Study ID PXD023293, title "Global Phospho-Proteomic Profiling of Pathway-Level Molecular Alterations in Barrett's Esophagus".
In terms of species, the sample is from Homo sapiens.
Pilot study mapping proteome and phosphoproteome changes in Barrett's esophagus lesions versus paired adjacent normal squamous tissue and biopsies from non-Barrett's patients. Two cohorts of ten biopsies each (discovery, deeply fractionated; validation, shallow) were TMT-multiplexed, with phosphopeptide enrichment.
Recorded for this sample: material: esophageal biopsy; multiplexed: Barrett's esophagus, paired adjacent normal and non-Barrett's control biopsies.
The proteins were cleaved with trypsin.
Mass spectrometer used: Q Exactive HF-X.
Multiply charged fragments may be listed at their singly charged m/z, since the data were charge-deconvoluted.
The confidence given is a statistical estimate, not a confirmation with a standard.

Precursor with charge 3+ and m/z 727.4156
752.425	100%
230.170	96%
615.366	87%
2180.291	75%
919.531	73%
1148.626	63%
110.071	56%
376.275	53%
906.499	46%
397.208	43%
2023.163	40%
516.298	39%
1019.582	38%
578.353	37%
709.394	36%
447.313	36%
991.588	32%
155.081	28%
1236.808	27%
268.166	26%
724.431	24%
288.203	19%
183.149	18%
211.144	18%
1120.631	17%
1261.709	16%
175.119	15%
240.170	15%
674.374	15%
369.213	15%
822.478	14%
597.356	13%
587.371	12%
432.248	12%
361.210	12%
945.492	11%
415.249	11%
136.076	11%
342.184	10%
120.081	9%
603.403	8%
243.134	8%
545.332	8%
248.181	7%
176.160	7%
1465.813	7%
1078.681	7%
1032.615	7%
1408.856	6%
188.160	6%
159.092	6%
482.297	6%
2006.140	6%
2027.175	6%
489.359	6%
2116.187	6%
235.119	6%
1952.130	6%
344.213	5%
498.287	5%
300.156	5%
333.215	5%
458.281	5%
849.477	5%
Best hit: [TMT6plex]-NATVHPGLELPLMMAK[TMT6plex]
Reliability: confident
Calculated monoisotopic mass: 2179.2263 Da | Precursor mass error: -0.6 ppm | Cleavages seen: 15 of 15 | Protein: Phosphoribosyl pyrophosphate synthase-associated protein 1 (PRPSAP1, Q14558) | Protein positions: 221-236 | Neutral mass: 2179.225 Da
Fragment ions: b(5) (752.425) | whole tag (230.170) | b(4) (615.366) | y(6) (919.531) | b(9) (1148.626) | imm(H) (110.071) | y(1) (376.275) | b(7) (906.499) | internal PGLE (397.208) | b(3) (516.298) | b(8) (1019.582) | y(3) (578.353) | y(4) (709.394) | y(2) (447.313) | a(8) (991.588) | internal PG (155.081) | internal PGL (268.166) | a(5) (724.431) | internal LP-CO (183.149) | internal LP (211.144) | a(9) (1120.631) | b(10) (1261.709) | y(5) (822.478) | b(4)-H2O (597.356) | a(4) (587.371) | b(2) (415.249) | internal PLM (342.184) | internal LE (243.134) | y(7) (1032.615) | internal HP (235.119) | b(1) (344.213) | b(3)-H2O (498.287) | internal GLE (300.156) | b(6) (849.477)